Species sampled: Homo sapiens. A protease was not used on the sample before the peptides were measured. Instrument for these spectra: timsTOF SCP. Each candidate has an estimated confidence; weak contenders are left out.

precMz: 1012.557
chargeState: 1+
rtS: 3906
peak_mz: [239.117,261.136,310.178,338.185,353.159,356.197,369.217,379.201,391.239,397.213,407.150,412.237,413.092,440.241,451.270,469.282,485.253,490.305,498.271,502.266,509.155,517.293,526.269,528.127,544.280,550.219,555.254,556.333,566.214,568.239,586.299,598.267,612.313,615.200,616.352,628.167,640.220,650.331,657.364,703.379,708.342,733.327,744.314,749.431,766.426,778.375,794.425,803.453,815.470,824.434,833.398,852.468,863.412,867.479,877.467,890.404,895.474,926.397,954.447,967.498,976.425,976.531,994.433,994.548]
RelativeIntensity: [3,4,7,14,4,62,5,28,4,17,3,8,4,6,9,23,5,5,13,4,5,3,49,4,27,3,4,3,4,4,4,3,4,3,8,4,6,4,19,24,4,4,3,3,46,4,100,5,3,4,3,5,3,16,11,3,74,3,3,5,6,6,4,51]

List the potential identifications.
(-17.03)-QVVSFLHTV
Estimated probability: 0.99

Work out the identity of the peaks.
239.117 int(HT), 310.178 b3, 338.185 y3-H2O, 356.197 y3, 369.217 a4, 379.201 b4-H2O, 397.213 b4, 451.270 y4-H2O, 469.282 y4, 485.253 int(SFLH), 526.269 b5-H2O, 544.280 b5, 616.352 y5, 657.364 b6, 703.379 y6, 766.426 a7, 794.425 b7, 867.479 a8, 877.467 b8-H2O, 895.474 b8, 994.548 prec-H2O

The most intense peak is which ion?
The ion b7 gives the peak at m/z 794.425; it corresponds to the first 7 residues (QVVSFLH), charge 1+.

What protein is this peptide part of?
Transcriptional regulator ATRX (ATRX, P46100), residues 1603 to 1611.